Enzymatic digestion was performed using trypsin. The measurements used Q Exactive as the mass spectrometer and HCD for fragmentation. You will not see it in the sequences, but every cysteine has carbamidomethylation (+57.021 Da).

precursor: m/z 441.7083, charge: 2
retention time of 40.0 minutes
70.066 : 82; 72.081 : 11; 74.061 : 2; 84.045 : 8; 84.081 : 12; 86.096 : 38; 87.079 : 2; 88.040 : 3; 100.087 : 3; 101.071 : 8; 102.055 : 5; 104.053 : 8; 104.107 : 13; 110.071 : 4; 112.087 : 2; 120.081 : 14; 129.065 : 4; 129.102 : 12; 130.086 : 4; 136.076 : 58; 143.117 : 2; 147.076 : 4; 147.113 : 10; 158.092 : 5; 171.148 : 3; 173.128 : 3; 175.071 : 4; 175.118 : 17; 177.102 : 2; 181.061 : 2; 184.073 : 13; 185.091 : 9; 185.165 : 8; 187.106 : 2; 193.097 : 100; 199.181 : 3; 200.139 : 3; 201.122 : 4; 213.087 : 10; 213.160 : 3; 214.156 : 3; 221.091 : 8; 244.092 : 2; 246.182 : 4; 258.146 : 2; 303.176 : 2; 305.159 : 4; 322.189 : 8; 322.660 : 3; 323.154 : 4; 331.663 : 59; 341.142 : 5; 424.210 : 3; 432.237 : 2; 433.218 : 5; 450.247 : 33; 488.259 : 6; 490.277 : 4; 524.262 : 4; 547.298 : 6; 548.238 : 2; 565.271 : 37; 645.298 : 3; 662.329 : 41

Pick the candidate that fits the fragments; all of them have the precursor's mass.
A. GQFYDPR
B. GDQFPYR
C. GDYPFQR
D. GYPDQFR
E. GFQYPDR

Answer D: GYPDQFR. Matched b and y ion counts: 1 for A, 1 for B, 4 for C, 7 for D and 1 for E.

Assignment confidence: 99%
Fragment annotation: 70.066 immonium P; 84.045 immonium Q-NH3; 88.040 immonium D; 101.071 immonium Q; 112.087 immonium R-NH3; 120.081 immonium F; 136.076 immonium Y; 158.092 y1-NH3; 175.118 y1; 185.091 int. PD-CO; 193.097 a2; 213.087 int. PD; 221.091 b2; 244.092 int. DQ; 305.159 y2-NH3; 322.189 y2; 322.660 y5-H2O²⁺; 323.154 y5-NH3²⁺; 331.663 y5²⁺; 341.142 int. PDQ; 432.237 y3-H2O; 433.218 y3-NH3; 450.247 y3; 548.238 y4-NH3; 565.271 y4; 645.298 y5-NH3; 662.329 y5